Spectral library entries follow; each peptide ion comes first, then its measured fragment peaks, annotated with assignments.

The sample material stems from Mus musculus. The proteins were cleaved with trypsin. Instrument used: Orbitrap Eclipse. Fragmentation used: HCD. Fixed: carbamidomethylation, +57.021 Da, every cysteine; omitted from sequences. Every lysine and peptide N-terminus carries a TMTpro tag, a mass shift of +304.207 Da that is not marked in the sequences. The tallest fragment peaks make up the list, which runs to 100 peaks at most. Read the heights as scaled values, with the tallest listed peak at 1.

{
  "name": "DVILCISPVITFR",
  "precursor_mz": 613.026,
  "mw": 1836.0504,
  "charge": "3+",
  "data": [[110.072, 0.04], [111.348, 0.06], [114.647, 0.05], [118.333, 0.04], [120.081, 0.71, "imm(F)"], [122.448, 0.04], [148.704, 0.08], [148.708, 0.07], [148.717, 0.06], [148.722, 0.08], [148.727, 0.15], [148.731, 0.07], [148.736, 0.13], [148.740, 0.16], [148.745, 0.23], [148.750, 0.36], [148.755, 0.29], [148.759, 0.69], [148.765, 0.99], [148.770, 0.58], [148.774, 0.30], [148.779, 0.39], [148.784, 0.21], [148.789, 0.21], [148.793, 0.13], [148.798, 0.12], [148.803, 0.11], [148.807, 0.10], [148.812, 0.13], [148.816, 0.07], [148.821, 0.10], [148.825, 0.07], [169.134, 0.12], [170.948, 0.07], [175.119, 0.18, "y(1)"], [181.597, 0.16], [181.604, 0.47], [183.113, 0.07], [185.092, 0.08], [197.129, 0.23], [208.940, 0.07], [213.914, 0.08], [230.063, 0.07], [233.165, 0.19], [246.127, 0.17], [249.124, 0.12], [253.506, 0.07], [270.626, 0.07], [284.161, 0.16, "internal SPV"], [305.215, 0.12, "intact tag"], [390.304, 0.10], [406.208, 0.12, "y(3)-NH3"], [418.299, 0.24], [420.242, 0.62, "b(1)"], [434.855, 0.07], [451.320, 0.14], [461.046, 0.08], [491.316, 0.19, "a(2)"], [506.303, 0.08], [519.310, 0.92, "b(2)"], [531.383, 0.18], [536.319, 0.18, "y(4)"], [604.399, 0.17, "a(3)"], [632.395, 1.00, "b(3)"], [635.386, 0.10, "y(5)"], [659.417, 0.09], [716.465, 0.17], [717.469, 0.22], [732.441, 0.63, "y(6)"], [742.374, 0.08], [745.479, 0.55, "b(4)"], [814.500, 0.24], [819.473, 0.48, "y(7)"], [825.260, 0.08], [844.544, 0.09], [905.507, 0.12, "b(5)"], [921.557, 0.15], [933.558, 0.16], [969.691, 0.07], [1054.650, 0.10], [1093.597, 0.15], [1120.554, 0.08], [1127.720, 0.08], [1321.271, 0.10]]
}
Probability: 99%

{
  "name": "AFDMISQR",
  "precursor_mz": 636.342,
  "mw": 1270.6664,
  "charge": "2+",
  "data": [[112.087, 0.02, "imm(R-NH3)"], [116.071, 0.02], [123.503, 0.01], [123.949, 0.02], [124.060, 0.02], [158.093, 0.06, "y(1)-NH3"], [175.119, 0.28, "y(1)"], [181.600, 0.06], [216.098, 0.07], [217.138, 0.02], [226.119, 0.02], [230.171, 0.08], [232.177, 0.01], [233.181, 0.03], [245.132, 0.01], [263.103, 0.03], [268.141, 0.04], [269.125, 0.04], [286.152, 0.05, "y(2)-NH3"], [303.178, 0.07, "y(2)"], [305.215, 0.05, "intact tag"], [310.151, 0.01], [320.136, 0.01], [334.140, 0.03], [338.147, 0.05], [348.257, 0.05, "a(1)"], [355.173, 0.02], [356.157, 0.07], [360.160, 0.01, "internal DMI"], [373.183, 0.12, "y(3)-NH3"], [376.252, 0.13, "b(1)"], [390.210, 0.09, "y(3)"], [390.304, 0.02], [394.144, 0.04, "internal FDM"], [418.299, 0.03], [451.321, 0.02], [486.268, 0.02, "y(4)-NH3"], [495.325, 0.01, "a(2)"], [503.294, 0.07, "y(4)"], [510.220, 0.01], [517.368, 0.02], [523.321, 0.04, "b(2)"], [566.364, 0.01], [594.258, 0.01], [604.325, 0.01], [609.252, 0.01], [614.270, 0.01], [616.325, 0.03, "y(5)-H2O"], [617.308, 0.03, "y(5)-NH3"], [627.336, 0.04, "prec-H2O(2+)"], [634.335, 1.00, "y(5)"], [638.348, 0.53, "b(3)"], [693.341, 0.02], [698.355, 0.01], [714.326, 0.01], [722.333, 0.01], [727.354, 0.02], [731.350, 0.01, "y(6)-H2O"], [732.335, 0.04, "y(6)-NH3"], [741.393, 0.04, "a(4)"], [749.362, 0.07, "y(6)"], [769.388, 0.42, "b(4)"], [854.477, 0.04, "a(5)"], [882.472, 0.13, "b(5)"], [896.430, 0.12, "y(7)"], [951.494, 0.05, "b(6)-H2O"], [967.468, 0.06], [969.504, 0.04, "b(6)"], [986.533, 0.01], [1021.478, 0.01], [1024.489, 0.05], [1039.503, 0.04], [1042.511, 0.11], [1055.526, 0.01], [1056.523, 0.02], [1080.518, 0.01], [1081.521, 0.01], [1082.511, 0.01], [1086.542, 0.02], [1092.527, 0.02], [1093.514, 0.12], [1096.527, 0.07], [1097.531, 0.09], [1098.532, 0.13], [1099.532, 0.17], [1110.538, 0.45], [1110.673, 0.02], [1111.538, 0.64], [1111.682, 0.02], [1113.687, 0.01], [1114.549, 0.44], [1114.686, 0.02], [1115.553, 0.78], [1116.556, 0.89], [1116.699, 0.03], [1138.535, 0.02], [1139.536, 0.03], [1140.538, 0.03], [1142.545, 0.03], [1143.548, 0.06]]
}
Probability: 99%

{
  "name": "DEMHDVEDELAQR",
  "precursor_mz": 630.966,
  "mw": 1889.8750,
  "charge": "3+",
  "data": [[110.071, 0.61, "imm(H)"], [119.388, 0.02], [158.092, 0.02, "y(1)-NH3"], [175.119, 0.14, "y(1)"], [181.108, 0.02], [181.602, 0.08], [187.108, 0.04, "internal DV-CO"], [200.103, 0.03, "internal AQ"], [215.102, 0.02, "internal DV"], [230.170, 0.04], [245.077, 0.03, "internal ED"], [253.093, 0.17, "internal HD"], [268.140, 0.02], [269.107, 0.05, "internal MH"], [269.124, 0.04], [286.151, 0.07, "y(2)-NH3"], [303.178, 0.05, "y(2)"], [305.215, 0.03, "intact tag"], [323.225, 0.02], [334.151, 0.02], [340.162, 0.03], [352.161, 0.02, "internal HDV"], [357.188, 0.06, "y(3)-NH3"], [358.161, 0.03, "internal DEL"], [374.119, 0.02, "internal EDE"], [374.215, 0.09, "y(3)"], [384.134, 0.04, "internal MHD"], [390.304, 0.02], [395.198, 0.14], [409.195, 0.25, "b(4)(2+)"], [418.299, 0.04], [420.242, 0.20, "b(1)"], [430.717, 0.14], [451.320, 0.06], [452.712, 0.04], [457.704, 0.03, "b(5)-H2O(2+)"], [459.172, 0.02, "internal DVED"], [466.207, 0.04], [466.709, 1.00, "b(5)(2+)"], [470.272, 0.02, "y(4)-NH3"], [487.204, 0.02, "internal EDEL"], [487.299, 0.18, "y(4)"], [495.166, 0.02], [502.246, 0.07], [513.177, 0.03, "internal EMHD"], [516.243, 0.09, "b(6)(2+)"], [521.289, 0.11, "a(2)"], [532.342, 0.03], [535.269, 0.02], [548.281, 0.03], [549.284, 0.66, "b(2)"], [550.388, 0.02], [580.765, 0.07, "b(7)(2+)"], [588.215, 0.03], [590.824, 0.02], [596.231, 0.02], [598.331, 0.04, "y(5)-H2O"], [606.286, 0.15, "y(10)(2+)"], [616.342, 0.38, "y(5)"], [621.888, 0.03], [624.963, 0.05, "prec-H2O(3+)"], [629.274, 0.02, "b(8)-H2O(2+)"], [638.278, 0.15, "b(8)(2+)"], [652.330, 0.23, "a(3)"], [662.314, 0.02, "b(3)-H2O"], [679.323, 0.04], [680.325, 0.98, "b(3)"], [688.801, 0.03], [702.799, 0.12, "b(9)(2+)"], [711.399, 0.02], [714.342, 0.02, "y(6)-NH3"], [731.369, 0.36, "y(6)"], [759.342, 0.03, "b(10)(2+)"], [772.273, 0.02], [777.292, 0.02], [810.468, 0.02], [817.383, 0.03, "b(4)"], [842.400, 0.10, "y(7)-H2O"], [843.489, 0.04], [860.411, 0.59, "y(7)"], [865.376, 0.02], [865.877, 0.04], [867.381, 0.02], [868.384, 0.04], [870.395, 0.04], [932.410, 0.03, "b(5)"], [959.479, 0.62, "y(8)"], [969.465, 0.02], [1031.624, 0.02], [1056.495, 0.04, "y(9)-H2O"], [1057.480, 0.04, "y(9)-NH3"], [1074.506, 0.81, "y(9)"], [1084.490, 0.03], [1099.655, 0.08], [1100.654, 0.15], [1103.667, 0.10], [1104.668, 0.14], [1105.672, 0.18], [1211.565, 0.18, "y(10)"], [1342.605, 0.04, "y(11)"]]
}
Probability: 99%

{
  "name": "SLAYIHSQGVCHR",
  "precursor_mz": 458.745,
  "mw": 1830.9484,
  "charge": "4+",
  "data": [[110.072, 0.13, "imm(H)"], [112.087, 0.02, "imm(R-NH3)"], [115.087, 0.02], [116.071, 0.01], [136.076, 0.10, "imm(Y)"], [140.082, 0.01], [156.113, 0.03], [158.093, 0.06, "y(1)-NH3"], [175.119, 0.25, "y(1)"], [181.603, 0.03], [201.123, 0.01], [207.113, 0.02], [225.099, 0.03], [230.171, 0.02], [249.160, 0.01], [251.151, 0.02], [253.166, 0.02], [270.193, 0.02], [271.177, 0.07], [284.125, 0.05], [286.164, 0.02], [288.204, 1.00], [295.152, 0.01, "y(2)-NH3"], [298.097, 0.02], [305.215, 0.07, "intact tag"], [312.178, 0.03, "y(2)"], [323.225, 0.02], [331.699, 0.02], [345.697, 0.09], [362.236, 0.02], [364.252, 0.03, "a(1)"], [374.237, 0.03], [376.252, 0.01], [392.247, 0.19, "b(1)"], [397.208, 0.01], [402.239, 0.02], [403.230, 0.01], [414.214, 0.01, "internal YIH"], [419.258, 0.03], [420.757, 0.03], [451.321, 0.06], [455.183, 0.01, "y(3)-NH3"], [472.209, 0.08, "y(3)"], [472.287, 0.02], [474.268, 0.02], [477.336, 0.03, "a(2)"], [481.723, 0.03, "y(8)-H2O(2+)"], [486.285, 0.02, "b(6)-H2O(2+)"], [487.320, 0.03, "b(2)-H2O"], [490.295, 0.03], [490.728, 0.08, "y(8)(2+)"], [491.279, 0.02], [494.797, 0.02], [495.292, 0.01, "b(6)(2+)"], [505.331, 0.10, "b(2)"], [507.805, 0.07], [534.285, 0.06], [543.797, 0.42], [548.374, 0.01, "a(3)"], [551.312, 0.03], [553.310, 0.08], [571.321, 0.18], [576.368, 0.12, "b(3)"], [598.817, 0.01], [601.324, 0.01], [606.827, 0.04], [607.327, 0.05], [608.832, 0.05], [609.837, 0.06], [628.300, 0.06, "y(5)"], [631.347, 0.01, "b(9)(2+)"], [645.364, 0.02], [673.359, 0.09], [684.405, 0.05], [711.437, 0.01, "a(4)"], [739.332, 0.02, "y(6)-NH3"], [739.432, 0.06, "b(4)"], [756.358, 0.05, "y(6)"], [786.444, 0.03], [826.364, 0.02, "y(7)-NH3"], [843.390, 0.18, "y(7)"], [852.516, 0.03, "b(5)"], [853.374, 0.02], [853.468, 0.02], [854.467, 0.02], [857.476, 0.01], [859.485, 0.02], [908.426, 0.02], [914.444, 0.02], [925.451, 0.09], [926.451, 0.13], [928.460, 0.06], [929.461, 0.10], [931.470, 0.09], [932.469, 0.10], [955.451, 0.01], [957.456, 0.02], [980.448, 0.05, "y(8)"], [995.528, 0.01], [1052.549, 0.02]]
}
Probability: 99%

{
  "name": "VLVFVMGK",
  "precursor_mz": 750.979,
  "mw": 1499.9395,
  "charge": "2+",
  "data": [[110.071, 0.06], [112.371, 0.02], [112.559, 0.02], [119.644, 0.02], [120.081, 0.04, "imm(F)"], [120.748, 0.02], [135.682, 0.03], [135.823, 0.02], [136.076, 0.03], [155.067, 0.02], [160.814, 0.03], [173.149, 0.03], [179.170, 0.03], [180.116, 0.03], [181.600, 0.35], [181.606, 0.06], [185.165, 0.04, "internal LV-CO"], [193.227, 0.03], [196.471, 0.03], [202.079, 0.03], [203.792, 0.03], [213.160, 0.08, "internal LV"], [219.149, 0.04, "internal VF-CO"], [230.170, 0.26], [232.177, 0.03], [233.180, 0.05], [239.212, 0.04], [245.314, 0.04], [247.144, 0.05, "internal VF"], [304.230, 0.05], [305.214, 0.39, "intact tag"], [315.939, 0.03], [322.297, 0.04], [324.902, 0.03], [360.228, 0.04, "internal LVF"], [369.141, 0.05], [371.368, 0.03], [376.288, 0.47, "a(1)"], [388.289, 0.08], [390.305, 0.04], [403.298, 0.03], [404.283, 1.00, "b(1)"], [434.260, 0.03], [451.320, 0.18, "y(1)"], [489.345, 0.04], [489.372, 0.11, "a(2)"], [507.305, 0.04], [508.342, 0.45, "y(2)"], [517.367, 0.91, "b(2)"], [588.441, 0.14, "a(3)"], [616.436, 0.73, "b(3)"], [639.382, 0.29, "y(3)"], [713.803, 0.03], [735.510, 0.08, "a(4)"], [738.451, 0.18, "y(4)"], [763.505, 0.51, "b(4)"], [787.234, 0.03], [794.984, 0.03], [834.577, 0.04, "a(5)"], [862.572, 0.29, "b(5)"], [868.500, 0.04, "y(5)-NH3"], [885.520, 0.26, "y(5)"], [939.744, 0.04], [984.588, 0.13, "y(6)"], [993.613, 0.05, "b(6)"], [1050.647, 0.04], [1097.673, 0.12, "y(7)"], [1196.752, 0.04], [1271.791, 0.04], [1281.903, 0.04], [1344.828, 0.11]]
}
Probability: 99%